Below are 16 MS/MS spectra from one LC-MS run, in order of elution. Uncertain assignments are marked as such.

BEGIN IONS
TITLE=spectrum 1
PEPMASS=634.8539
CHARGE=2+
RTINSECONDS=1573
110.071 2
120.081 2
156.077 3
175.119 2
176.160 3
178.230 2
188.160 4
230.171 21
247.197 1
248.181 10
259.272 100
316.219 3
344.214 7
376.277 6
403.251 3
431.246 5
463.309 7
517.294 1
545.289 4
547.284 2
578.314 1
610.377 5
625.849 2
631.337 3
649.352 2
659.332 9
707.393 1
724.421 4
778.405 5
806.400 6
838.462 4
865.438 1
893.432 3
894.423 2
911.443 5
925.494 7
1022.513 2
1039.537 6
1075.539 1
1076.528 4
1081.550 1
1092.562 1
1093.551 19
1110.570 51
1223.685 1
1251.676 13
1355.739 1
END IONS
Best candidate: (tmt)-NSNNFSK(tmt)
Certainty: 99%
Formula: C49[13C]8H91N13[15N]2O17; Share of listed intensity explained: 32%; Protein match: Small, acid-soluble spore protein gamma-type (sspE, P07784); Protein's organism: Bacillus subtilis; Specificity: one end was not made by the enzyme
Assignments:
immonium F: 120.081
whole tag: 230.171
a1: 316.219
b1: 344.214
y1: 376.277
a2: 403.251
b2: 431.246
y2: 463.309
a3: 517.294
b3: 545.289
y3: 610.377
p-18^2: 625.849
a4: 631.337
b4: 659.332
y4-17: 707.393
y4: 724.421
a5: 778.405
b5: 806.400
y5: 838.462
a6: 865.438
b6: 893.432
y6: 925.494

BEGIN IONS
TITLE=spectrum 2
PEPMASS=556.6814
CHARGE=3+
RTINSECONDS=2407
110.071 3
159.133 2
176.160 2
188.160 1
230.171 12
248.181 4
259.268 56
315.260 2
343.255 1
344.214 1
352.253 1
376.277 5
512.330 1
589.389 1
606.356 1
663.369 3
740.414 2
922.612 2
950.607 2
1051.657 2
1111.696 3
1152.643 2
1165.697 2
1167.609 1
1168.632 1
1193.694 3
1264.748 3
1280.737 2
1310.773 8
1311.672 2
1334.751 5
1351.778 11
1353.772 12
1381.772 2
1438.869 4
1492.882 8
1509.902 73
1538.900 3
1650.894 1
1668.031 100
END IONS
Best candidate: (tmt)-LVK(tmt)EENVK(tmt) with a sodium ion in place of a proton (+21.982 Da) (unlocalised)
Certainty: 40%
Assignments:
whole tag: 230.171
a1: 315.260
b1: 343.255
y1: 376.277
y3: 589.389
a4: 922.612
b4: 950.607
a6: 1165.697
b6: 1193.694
p: 1668.031

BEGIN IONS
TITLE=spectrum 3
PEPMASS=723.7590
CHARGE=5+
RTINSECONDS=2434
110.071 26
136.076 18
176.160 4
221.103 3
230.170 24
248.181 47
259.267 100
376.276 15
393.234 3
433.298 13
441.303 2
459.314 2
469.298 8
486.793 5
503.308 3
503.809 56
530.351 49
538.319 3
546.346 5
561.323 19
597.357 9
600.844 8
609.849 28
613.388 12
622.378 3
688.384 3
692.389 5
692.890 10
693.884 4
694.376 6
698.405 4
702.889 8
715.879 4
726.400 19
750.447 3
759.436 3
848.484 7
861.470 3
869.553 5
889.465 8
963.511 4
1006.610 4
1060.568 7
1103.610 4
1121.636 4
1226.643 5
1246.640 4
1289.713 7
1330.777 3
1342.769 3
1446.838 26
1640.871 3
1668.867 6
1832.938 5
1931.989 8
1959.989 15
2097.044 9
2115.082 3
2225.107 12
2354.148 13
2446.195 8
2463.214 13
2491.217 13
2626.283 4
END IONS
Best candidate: (tmt)-EK(tmt)QEYYAT(-h2o)SQYQHQEHYFHM(ox)PGK(tmt)
Certainty: 15%
Not ruled out: (tmt)-EK(tmt)QEYYATS(-h2o)QYQHQEHYFHM(ox)PGK(tmt) (confidence 10%); (tmt)-E(-h2o)K(tmt)QEYYATSQYQHQEHYFHM(ox)PGK(tmt) (confidence 5%); (tmt)-EK(tmt)QE(-h2o)YYATSQYQHQEHYFHM(ox)PGK(tmt) (confidence 5%)
These differ only in where the modification sits.
Assignments (top candidate):
immonium H: 110.071
immonium Y: 136.076
whole tag: 230.170
y1: 376.276
y2: 433.298
y3: 530.351
y4-64: 613.388
y5-64: 750.447
a10: 1640.871
b10: 1668.867
a12: 1931.989
b12: 1959.989
b13: 2097.044
b14: 2225.107
b15: 2354.148
a16: 2463.214
b16: 2491.217

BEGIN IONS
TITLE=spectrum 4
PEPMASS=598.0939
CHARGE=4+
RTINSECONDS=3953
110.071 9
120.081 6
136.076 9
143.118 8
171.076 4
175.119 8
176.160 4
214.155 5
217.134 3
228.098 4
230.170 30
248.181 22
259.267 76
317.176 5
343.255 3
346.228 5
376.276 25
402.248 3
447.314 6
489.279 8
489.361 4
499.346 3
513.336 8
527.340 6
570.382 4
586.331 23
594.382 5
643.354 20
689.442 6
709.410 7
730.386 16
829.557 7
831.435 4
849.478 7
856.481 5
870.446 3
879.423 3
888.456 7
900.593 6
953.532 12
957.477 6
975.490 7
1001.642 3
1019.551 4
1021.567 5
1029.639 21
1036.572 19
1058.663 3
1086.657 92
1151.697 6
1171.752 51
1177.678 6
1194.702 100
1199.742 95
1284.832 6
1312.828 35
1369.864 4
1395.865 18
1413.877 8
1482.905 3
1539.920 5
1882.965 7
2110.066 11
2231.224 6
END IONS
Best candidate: (tmt)-LK(tmt)EAEGLLTSGTSGPSINR at M+1
Certainty: 99%
Formula: C97[13C]8H180N26[15N]2O34; Share of listed intensity explained: 53%; Protein match: Probable 2-ketogluconate reductase (yvcT, O32264); Protein's organism: Bacillus subtilis
Assignments:
y1: 175.119
whole tag: 230.170
b1: 343.255
y3: 402.248
y4: 489.279
y5: 586.331
y6: 643.354
y7: 730.386
b3: 829.557
y8: 831.435
y9-18: 870.446
y9: 888.456
b4: 900.593
y10-18: 957.477
y10: 975.490
a5: 1001.642
b5: 1029.639
a6: 1058.663
b6: 1086.657
a7: 1171.752
b7: 1199.742
a8: 1284.832
b8: 1312.828
b9-18: 1395.865
b9: 1413.877
b10-18: 1482.905
b11-18: 1539.920

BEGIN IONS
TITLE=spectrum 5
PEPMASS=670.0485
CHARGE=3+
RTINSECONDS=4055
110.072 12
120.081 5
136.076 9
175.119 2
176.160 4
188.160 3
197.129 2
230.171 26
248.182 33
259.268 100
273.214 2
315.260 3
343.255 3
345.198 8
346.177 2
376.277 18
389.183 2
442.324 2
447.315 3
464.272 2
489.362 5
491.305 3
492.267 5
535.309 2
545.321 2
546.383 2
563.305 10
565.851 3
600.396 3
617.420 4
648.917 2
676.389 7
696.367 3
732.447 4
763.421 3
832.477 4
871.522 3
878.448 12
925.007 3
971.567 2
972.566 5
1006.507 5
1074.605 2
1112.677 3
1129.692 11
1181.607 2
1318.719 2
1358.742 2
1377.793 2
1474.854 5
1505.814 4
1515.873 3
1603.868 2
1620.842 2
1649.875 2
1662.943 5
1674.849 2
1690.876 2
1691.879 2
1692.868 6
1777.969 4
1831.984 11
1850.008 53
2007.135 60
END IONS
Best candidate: (tmt)-DFALSDQIRDQLK(tmt) at M+1
Certainty: 99%
Formula: C83[13C]8H149N21[15N]2O27; Share of listed intensity explained: 39%; Protein match: Cysteine--tRNA ligase (cysS, Q06752); Protein's organism: Bacillus subtilis
Assignments:
immonium F: 120.081
whole tag: 230.171
b1: 345.198
y1: 376.277
a2: 464.272
y2: 489.362
b2: 492.267
a3: 535.309
b3: 563.305
y3-17: 600.396
y3: 617.420
b4: 676.389
y4: 732.447
b5: 763.421
y5-17: 871.522
b6: 878.448
b7: 1006.507
y7: 1129.692
y11: 1515.873
y12: 1662.943
p: 2007.135

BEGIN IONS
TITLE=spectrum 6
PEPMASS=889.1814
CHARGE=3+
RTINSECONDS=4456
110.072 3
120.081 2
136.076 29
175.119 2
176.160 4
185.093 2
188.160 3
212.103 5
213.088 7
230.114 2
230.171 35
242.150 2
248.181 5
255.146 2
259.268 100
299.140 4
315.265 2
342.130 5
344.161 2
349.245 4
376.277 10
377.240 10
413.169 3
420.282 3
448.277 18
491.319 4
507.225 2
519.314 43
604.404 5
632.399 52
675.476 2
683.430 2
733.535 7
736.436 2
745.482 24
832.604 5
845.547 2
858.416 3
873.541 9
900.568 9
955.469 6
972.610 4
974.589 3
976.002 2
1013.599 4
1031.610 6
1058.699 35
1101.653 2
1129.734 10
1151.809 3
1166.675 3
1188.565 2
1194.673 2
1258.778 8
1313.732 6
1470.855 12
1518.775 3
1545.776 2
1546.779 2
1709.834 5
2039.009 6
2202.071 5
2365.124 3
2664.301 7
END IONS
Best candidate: (tmt)-FAAIIQTGYPDEAPEVK(tmt)K(tmt) at M+1
Certainty: 99%
Formula: C115[13C]12H201N24[15N]3O34; Share of listed intensity explained: 65%; Protein match: Putative NAD(P)H nitroreductase YfhC (yfhC, O31571); Protein's organism: Bacillus subtilis
Assignments:
immonium F: 120.081
immonium Y: 136.076
internal-PD-28: 185.093
internal-QT-18: 212.103
internal-PD: 213.088
internal-QT: 230.114
whole tag: 230.171
internal-IQ: 242.150
internal-PDE: 342.130
a1: 349.245
y1: 376.277
b1: 377.240
internal-PDEA: 413.169
a2: 420.282
b2: 448.277
a3: 491.319
b3: 519.314
a4: 604.404
b4: 632.399
internal-PEVK(tmt): 683.430
y2: 733.535
b5: 745.482
y3: 832.604
a6: 845.547
b6: 873.541
b7: 974.589
b8-18: 1013.599
b8: 1031.610
y5: 1058.699
y6: 1129.734
a9: 1166.675
b9: 1194.673
y7: 1258.778
y9: 1470.855
b12-17: 1518.775

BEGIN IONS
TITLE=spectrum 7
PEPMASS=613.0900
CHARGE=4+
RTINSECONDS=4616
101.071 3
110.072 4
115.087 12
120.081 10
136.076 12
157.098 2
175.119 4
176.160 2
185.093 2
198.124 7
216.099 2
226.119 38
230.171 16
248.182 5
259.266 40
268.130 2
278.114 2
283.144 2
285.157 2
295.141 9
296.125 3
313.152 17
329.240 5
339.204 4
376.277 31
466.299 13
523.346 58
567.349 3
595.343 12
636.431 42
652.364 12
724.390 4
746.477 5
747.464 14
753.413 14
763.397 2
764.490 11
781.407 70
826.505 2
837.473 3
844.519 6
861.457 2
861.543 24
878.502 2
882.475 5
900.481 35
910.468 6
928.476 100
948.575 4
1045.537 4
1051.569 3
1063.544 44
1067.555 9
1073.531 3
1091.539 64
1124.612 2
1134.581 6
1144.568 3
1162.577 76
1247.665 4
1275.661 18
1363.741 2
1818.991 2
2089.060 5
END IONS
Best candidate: (tmt)-VHEGEFYALPQSPQLFK(tmt) at M+1
Certainty: 99%
Formula: C110[13C]8H176N24[15N]2O30; Share of listed intensity explained: 87%; Protein match: Aspartate--tRNA(Asp/Asn) ligase (aspS, O32038); Protein's organism: Bacillus subtilis
Assignments:
immonium Q: 101.071
immonium H: 110.072
immonium F: 120.081
immonium Y: 136.076
internal-SP-28: 157.098
internal-SP: 185.093
internal-PQ-28: 198.124
internal-QS: 216.099
internal-PQ: 226.119
whole tag: 230.171
internal-PQS-18: 295.141
internal-PQS: 313.152
b1: 329.240
internal-LPQ: 339.204
y1: 376.277
b2: 466.299
y2: 523.346
a3: 567.349
b3: 595.343
y3: 636.431
b4: 652.364
y4-18: 746.477
y4-17: 747.464
a5: 753.413
b5-18: 763.397
y4: 764.490
b5: 781.407
y5-17: 844.519
y5: 861.543
a6: 900.481
b6-18: 910.468
b6: 928.476
y6: 948.575
a7: 1063.544
b7-18: 1073.531
b7: 1091.539
a8: 1134.581
b8-18: 1144.568
b8: 1162.577
a9: 1247.665
b9: 1275.661

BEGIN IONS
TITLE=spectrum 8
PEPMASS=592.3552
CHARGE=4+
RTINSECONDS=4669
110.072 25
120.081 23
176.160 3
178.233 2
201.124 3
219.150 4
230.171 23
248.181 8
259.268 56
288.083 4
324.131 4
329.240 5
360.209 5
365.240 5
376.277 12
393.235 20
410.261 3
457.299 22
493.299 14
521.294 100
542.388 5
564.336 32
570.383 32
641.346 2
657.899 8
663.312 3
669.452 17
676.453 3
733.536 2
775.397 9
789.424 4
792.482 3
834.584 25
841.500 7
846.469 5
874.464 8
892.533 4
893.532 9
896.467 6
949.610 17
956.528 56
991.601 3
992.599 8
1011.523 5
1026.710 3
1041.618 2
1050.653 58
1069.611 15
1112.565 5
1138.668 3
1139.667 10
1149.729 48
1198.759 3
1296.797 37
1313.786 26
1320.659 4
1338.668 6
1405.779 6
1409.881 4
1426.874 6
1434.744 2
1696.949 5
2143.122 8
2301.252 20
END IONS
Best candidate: (tmt)-VQLVGDDLFVTN(deam)TK(tmt)K(tmt) at M+1
Certainty: 90%
Formula: C99[13C]12H184N21[15N]3O31; Share of listed intensity explained: 48%; Protein match: Enolase (eno, P37869); Protein's organism: Bacillus subtilis
Assignments:
immonium F: 120.081
internal-VT: 201.124
whole tag: 230.171
internal-GDD: 288.083
b1: 329.240
y1: 376.277
b2: 457.299
a3: 542.388
b3: 570.383
b4: 669.452
y2: 733.536
y3: 834.584
b6: 841.500
y4: 949.610
b7: 956.528
a8: 1041.618
y5: 1050.653
b8: 1069.611
y6: 1149.729
y7: 1296.797
y8: 1409.881
y11: 1696.949

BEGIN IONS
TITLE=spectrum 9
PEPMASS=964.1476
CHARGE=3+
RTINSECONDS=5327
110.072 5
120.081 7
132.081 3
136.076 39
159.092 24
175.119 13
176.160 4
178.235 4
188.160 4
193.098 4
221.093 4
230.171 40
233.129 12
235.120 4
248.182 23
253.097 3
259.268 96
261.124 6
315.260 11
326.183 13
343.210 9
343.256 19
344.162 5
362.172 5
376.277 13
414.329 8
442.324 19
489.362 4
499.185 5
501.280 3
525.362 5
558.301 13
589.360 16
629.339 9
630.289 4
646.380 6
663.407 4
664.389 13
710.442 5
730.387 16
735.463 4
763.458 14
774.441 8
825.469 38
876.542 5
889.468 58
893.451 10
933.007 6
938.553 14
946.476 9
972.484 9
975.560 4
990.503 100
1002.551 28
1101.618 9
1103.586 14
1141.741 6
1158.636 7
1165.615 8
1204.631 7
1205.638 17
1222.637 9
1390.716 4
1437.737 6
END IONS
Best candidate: (tmt)-IVM(ox)GQN(deam)LYGYDWTLPYTAGGTPAR
Certainty: 99%
Formula: C129[13C]4H197N30[15N]O39S; Share of listed intensity explained: 70%
Assignments:
immonium Y: 136.076
immonium W: 159.092
y1: 175.119
internal-YG-28: 193.098
internal-YG: 221.093
whole tag: 230.171
internal-PY-28: 233.129
internal-PY: 261.124
a1: 315.260
y3-17: 326.183
y3: 343.210
b1: 343.256
internal-PYT-18: 344.162
internal-PYT: 362.172
a2: 414.329
b2: 442.324
internal-YGYD: 499.185
y5: 501.280
b3-64: 525.362
y6: 558.301
b3: 589.360
y7: 629.339
b4: 646.380
b5-64: 710.442
y8: 730.387
b5: 774.441
b6-64: 825.469
b6: 889.468
y9: 893.451
b7-64: 938.553
y10-18: 972.484
y10: 990.503
b7: 1002.551
b8-64: 1101.618
y11: 1103.586
b9-64: 1158.636
b8: 1165.615
y12: 1204.631
b9: 1222.637
y13: 1390.716

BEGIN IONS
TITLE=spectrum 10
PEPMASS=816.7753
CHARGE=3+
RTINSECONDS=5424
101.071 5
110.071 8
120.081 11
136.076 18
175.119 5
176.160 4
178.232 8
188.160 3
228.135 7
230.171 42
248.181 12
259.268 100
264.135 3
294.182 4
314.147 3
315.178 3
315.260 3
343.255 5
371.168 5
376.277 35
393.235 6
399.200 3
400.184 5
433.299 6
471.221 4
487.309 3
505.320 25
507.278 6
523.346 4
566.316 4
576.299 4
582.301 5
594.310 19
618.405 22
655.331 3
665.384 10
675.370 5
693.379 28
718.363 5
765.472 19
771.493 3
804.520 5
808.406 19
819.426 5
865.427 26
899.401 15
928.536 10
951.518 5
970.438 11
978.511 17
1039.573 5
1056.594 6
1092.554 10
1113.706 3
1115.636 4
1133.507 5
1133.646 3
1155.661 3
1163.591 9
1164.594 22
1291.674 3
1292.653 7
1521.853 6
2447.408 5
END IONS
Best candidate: (tmt)-YNSVN(deam)GLNAQVQYFLEK(tmt) at M+2
Certainty: 90%
Formula: C106[13C]8H174N24[15N]2O33; Share of listed intensity explained: 60%; Protein match: Oligoribonuclease NrnB (nrnB, O31824); Protein's organism: Bacillus subtilis
Assignments:
immonium Q: 101.071
immonium F: 120.081
immonium Y: 136.076
internal-LN: 228.135
whole tag: 230.171
internal-NAQ: 314.147
y1: 376.277
b1: 393.235
internal-N(deam)GLN: 400.184
y2-18: 487.309
y2: 505.320
b2: 507.278
a3: 566.316
b3-18: 576.299
b3: 594.310
y3: 618.405
a4: 665.384
b4-18: 675.370
b4: 693.379
y4: 765.472
b5: 808.406
b6: 865.427
y5: 928.536
b7: 978.511
y6-17: 1039.573
y6: 1056.594
b8: 1092.554
y7: 1155.661
b9: 1163.591
b9 M+1: 1164.594

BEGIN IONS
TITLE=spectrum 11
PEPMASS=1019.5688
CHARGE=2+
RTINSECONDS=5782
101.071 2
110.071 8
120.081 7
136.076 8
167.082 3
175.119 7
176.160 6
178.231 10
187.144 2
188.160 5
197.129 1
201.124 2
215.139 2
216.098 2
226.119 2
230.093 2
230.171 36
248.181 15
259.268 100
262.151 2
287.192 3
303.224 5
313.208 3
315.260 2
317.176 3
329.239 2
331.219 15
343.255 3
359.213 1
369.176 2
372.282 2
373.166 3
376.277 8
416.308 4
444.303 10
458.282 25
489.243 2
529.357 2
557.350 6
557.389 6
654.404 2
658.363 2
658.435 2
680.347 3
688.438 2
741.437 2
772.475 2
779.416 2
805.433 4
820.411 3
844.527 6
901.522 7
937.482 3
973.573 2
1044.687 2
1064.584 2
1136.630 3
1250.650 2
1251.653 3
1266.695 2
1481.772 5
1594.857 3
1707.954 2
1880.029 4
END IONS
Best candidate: (tmt)-TILTNEYEGVSLLLSR at M+1
Certainty: 90%
Formula: C88[13C]4H154N21[15N]O29; Share of listed intensity explained: 31%; Protein match: Sporulation-specific N-acetylmuramoyl-L-alanine amidase (cwlC, Q06320); Protein's organism: Bacillus subtilis
Assignments:
immonium Y: 136.076
y1: 175.119
whole tag: 230.171
y2: 262.151
a1: 303.224
b1: 331.219
a2: 416.308
b2: 444.303
b3: 557.389
b4: 658.435
y6: 688.438
b5: 772.475
y8: 844.527
b6: 901.522
y9: 973.573
b7: 1064.584
y10: 1136.630
b9: 1250.650
b9 M+1: 1251.653

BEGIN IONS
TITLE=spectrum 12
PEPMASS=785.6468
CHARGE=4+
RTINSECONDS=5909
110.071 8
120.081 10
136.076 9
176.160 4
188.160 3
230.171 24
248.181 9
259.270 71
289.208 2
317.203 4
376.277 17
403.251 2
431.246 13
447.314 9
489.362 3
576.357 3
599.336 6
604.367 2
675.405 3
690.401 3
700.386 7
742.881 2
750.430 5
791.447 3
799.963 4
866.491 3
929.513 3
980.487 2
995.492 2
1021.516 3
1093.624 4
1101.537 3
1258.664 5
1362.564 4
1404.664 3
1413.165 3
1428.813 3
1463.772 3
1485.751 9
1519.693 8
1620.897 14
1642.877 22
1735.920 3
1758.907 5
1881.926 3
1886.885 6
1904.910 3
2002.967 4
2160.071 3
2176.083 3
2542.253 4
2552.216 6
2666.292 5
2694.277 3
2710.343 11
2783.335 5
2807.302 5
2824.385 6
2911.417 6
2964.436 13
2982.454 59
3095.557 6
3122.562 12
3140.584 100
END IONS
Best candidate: (tmt)-SNPATYTGVFDDIRDVFAQTNEAK(tmt) with a sodium ion in place of a proton (+21.982 Da); the site is not settled
Certainty: 90%
Protein match: UvrABC system protein A (uvrA, O34863); Protein's organism: Bacillus subtilis
Assignments:
immonium F: 120.081
immonium Y: 136.076
whole tag: 230.171
a1: 289.208
b1: 317.203
y1: 376.277
a2: 403.251
b2: 431.246
y2: 447.314
y3: 576.357
b4: 599.336
y4: 690.401
b5: 700.386
y5: 791.447
b8: 1021.516
b11: 1404.664
b12: 1519.693
y12: 1620.897
y13: 1735.920
b15-17: 1886.885
b16: 2002.967
y17: 2176.083

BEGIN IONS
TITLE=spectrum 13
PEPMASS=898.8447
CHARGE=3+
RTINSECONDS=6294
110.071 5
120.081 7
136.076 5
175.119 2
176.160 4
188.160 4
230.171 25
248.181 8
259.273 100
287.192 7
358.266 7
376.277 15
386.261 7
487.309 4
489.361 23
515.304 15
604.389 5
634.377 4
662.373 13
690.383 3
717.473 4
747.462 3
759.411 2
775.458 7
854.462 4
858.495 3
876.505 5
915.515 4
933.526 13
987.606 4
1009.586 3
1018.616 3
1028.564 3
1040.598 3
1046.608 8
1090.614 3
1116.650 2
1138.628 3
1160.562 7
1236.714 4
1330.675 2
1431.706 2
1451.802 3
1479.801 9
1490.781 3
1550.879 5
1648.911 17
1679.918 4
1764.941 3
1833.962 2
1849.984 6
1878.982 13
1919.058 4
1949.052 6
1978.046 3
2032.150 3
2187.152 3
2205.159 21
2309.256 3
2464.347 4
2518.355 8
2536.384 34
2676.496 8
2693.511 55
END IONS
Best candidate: (tmt)-GVEFLTGLPVTNVEGNVIDLK(tmt), carrying a sodium ion in place of a proton (+21.982 Da) at an undetermined site
Certainty: 90%
Protein match: NADH dehydrogenase-like protein YjlD (yjlD, P80861); Protein's organism: Bacillus subtilis
Assignments:
immonium F: 120.081
whole tag: 230.171
b1: 287.192
a2: 358.266
y1: 376.277
b2: 386.261
a3: 487.309
y2: 489.361
b3: 515.304
y3: 604.389
a4: 634.377
b4: 662.373
y4: 717.473
a5: 747.462
b5: 775.458
b6-18: 858.495
b6: 876.505
b7-18: 915.515
b7: 933.526
y7: 987.606
a8: 1018.616
b8: 1046.608
y18^2: 1090.614
y8: 1138.628
y13: 1648.911
b15: 1764.941
b16: 1878.982
b17: 1978.046
y19: 2309.256

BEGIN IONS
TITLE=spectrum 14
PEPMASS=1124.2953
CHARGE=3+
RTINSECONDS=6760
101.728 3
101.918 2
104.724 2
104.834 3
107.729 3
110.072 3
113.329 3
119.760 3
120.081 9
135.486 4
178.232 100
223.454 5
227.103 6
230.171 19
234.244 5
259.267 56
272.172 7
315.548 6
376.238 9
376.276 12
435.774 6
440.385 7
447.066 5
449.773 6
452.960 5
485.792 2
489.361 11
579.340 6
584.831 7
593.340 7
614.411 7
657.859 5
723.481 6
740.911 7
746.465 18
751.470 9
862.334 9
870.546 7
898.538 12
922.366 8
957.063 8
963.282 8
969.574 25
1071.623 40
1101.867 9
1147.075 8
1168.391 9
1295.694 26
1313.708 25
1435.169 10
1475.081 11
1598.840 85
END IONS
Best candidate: (tmt)-IGITHFAQSELGDIVFVELPEVGAEIK(tmt) at M+1
Certainty: 90%
Formula: C150[13C]8H251N33[15N]2O45; Share of listed intensity explained: 49%; Protein match: Glycine cleavage system H protein (gcvH, O32174); Protein's organism: Bacillus subtilis
Assignments:
immonium H: 110.072
immonium F: 120.081
internal-PE: 227.103
whole tag: 230.171
b5^2: 376.238
y1: 376.276
b6^2: 449.773
y2: 489.361
b4: 614.411
y5: 746.465
b5: 751.470
a6: 870.546
b6: 898.538
b7: 969.574
y8: 1071.623
b10-18: 1295.694
b10: 1313.708
b13: 1598.840

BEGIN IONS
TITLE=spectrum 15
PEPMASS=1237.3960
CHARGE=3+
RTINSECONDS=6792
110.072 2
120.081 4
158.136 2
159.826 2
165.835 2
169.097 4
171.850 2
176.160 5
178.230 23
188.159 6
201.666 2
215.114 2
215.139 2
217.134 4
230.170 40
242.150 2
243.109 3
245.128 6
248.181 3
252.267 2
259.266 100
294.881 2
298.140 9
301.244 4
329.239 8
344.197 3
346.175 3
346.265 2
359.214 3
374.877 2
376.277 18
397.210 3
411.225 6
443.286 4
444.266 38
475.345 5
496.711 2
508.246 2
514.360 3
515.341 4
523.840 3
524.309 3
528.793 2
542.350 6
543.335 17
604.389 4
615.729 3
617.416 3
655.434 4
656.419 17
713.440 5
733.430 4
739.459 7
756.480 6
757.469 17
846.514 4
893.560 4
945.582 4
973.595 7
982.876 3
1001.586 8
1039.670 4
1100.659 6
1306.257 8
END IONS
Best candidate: (tmt)-VN(deam)VLTPFVPAELIGEDK(tmt)IEQLVLEEVK(tmt)
Certainty: 90%
Formula: C163[13C]12H288N33[15N]3O50; Share of listed intensity explained: 51%; Protein match: Ferredoxin--NADP reductase 2 (yumC, O05268); Protein's organism: Bacillus subtilis
Assignments:
immonium F: 120.081
whole tag: 230.170
internal-PAE: 298.140
a1: 301.244
b1: 329.239
internal-PFV: 344.197
internal-TPF: 346.175
y1: 376.277
internal-VPAE: 397.210
internal-PAEL: 411.225
b2: 444.266
y2: 475.345
a3: 515.341
internal-PAELI: 524.309
b3: 543.335
y3: 604.389
b4: 656.419
y4: 733.430
b5-18: 739.459
b5: 757.469
y5: 846.514
y11^2: 893.560
y6: 945.582
a7: 973.595
b7: 1001.586
b8: 1100.659

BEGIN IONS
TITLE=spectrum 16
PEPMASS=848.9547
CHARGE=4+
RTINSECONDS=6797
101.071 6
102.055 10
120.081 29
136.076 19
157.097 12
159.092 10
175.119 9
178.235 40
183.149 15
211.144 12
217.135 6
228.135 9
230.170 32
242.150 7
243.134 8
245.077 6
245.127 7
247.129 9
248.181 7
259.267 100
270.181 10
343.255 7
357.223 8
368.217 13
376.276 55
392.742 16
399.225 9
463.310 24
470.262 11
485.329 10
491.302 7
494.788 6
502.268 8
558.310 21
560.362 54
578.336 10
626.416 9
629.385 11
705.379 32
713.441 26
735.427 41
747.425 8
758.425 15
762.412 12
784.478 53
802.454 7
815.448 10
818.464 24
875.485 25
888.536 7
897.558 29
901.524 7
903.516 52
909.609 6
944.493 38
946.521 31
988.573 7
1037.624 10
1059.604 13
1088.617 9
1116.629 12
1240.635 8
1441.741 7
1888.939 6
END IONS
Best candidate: (tmt)-IAAVEAIASLVSEDELSADYVIPAPFDK(tmt) at M+1
Certainty: 90%
Formula: C149[13C]8H249N31[15N]2O49; Share of listed intensity explained: 35%; Protein match: Bifunctional malic/malolactic enzyme (ytsJ, O34962); Protein's organism: Bacillus subtilis
Assignments:
immonium E: 102.055
immonium F: 120.081
immonium Y: 136.076
whole tag: 230.170
internal-AAV: 242.150
b1: 343.255
y4^2: 368.217
y1: 376.276
b3: 485.329
y2: 491.302
b5: 713.441
y4: 735.427
b6: 784.478
b7: 897.558
y6: 903.516
b9-18: 1037.624

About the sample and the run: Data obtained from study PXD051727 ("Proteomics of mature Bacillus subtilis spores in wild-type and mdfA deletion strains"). The sample was prepared from Bacillus subtilis PY79. The study asks how metabolic differentiation during sporulation, which depends on the mdfA (yjbA) gene, affects the proteome of mature Bacillus subtilis spores. Wild-type and mdfA deletion spores were labelled with two TMT10plex tags (129C and 130N), combined, and split into eight high-pH reversed-phase fractions. Experimental condition: strain: PY79; material: mature spores; extract: high pH reversed-phase peptide fraction; fraction: 5. The proteins were cleaved with trypsin. Tandem mass spectra were obtained on Orbitrap Fusion.